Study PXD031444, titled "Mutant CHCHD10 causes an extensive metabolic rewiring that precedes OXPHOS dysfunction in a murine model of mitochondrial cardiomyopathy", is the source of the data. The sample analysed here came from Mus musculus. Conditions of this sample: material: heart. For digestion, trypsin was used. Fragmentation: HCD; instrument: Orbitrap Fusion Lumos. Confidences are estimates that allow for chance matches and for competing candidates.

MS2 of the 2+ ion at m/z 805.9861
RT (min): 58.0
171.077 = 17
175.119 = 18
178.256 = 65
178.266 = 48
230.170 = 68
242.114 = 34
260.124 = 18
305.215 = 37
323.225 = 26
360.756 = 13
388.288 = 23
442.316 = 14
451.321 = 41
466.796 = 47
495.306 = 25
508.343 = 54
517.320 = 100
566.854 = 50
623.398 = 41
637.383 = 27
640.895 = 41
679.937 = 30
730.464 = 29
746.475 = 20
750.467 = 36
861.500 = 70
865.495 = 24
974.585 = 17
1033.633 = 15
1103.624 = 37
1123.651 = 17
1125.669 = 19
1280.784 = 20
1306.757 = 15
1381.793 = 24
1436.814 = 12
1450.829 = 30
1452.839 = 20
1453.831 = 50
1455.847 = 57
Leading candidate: [Acetyl]-ASLK[TMTpro]DLEGK[TMTpro] [confident]
Modifications: acetylation on the N-terminus, a TMTpro tag on K4 and a TMTpro tag on K9
Chemical formula: C59[13C]14H125N13[15N]4O22
Calculated monoisotopic mass: 1609.9536 Da
Matched intensity: 30%
Backbone bonds with an ion: 5 of 8
Precursor neutral mass: 1609.958 Da
Interpreted peaks: 451.321 -> y1 +K[TMTpro] | 508.343 -> y2 +G | 637.383 -> y3 +E | 750.467 -> y4 +L | 865.495 -> y5 +D | 746.475 -> b4 | 861.500 -> b5 +D | 974.585 -> b6 +L | 1103.624 -> b7 +E | 640.895 -> y6-17^2+ | 305.215 -> intact tag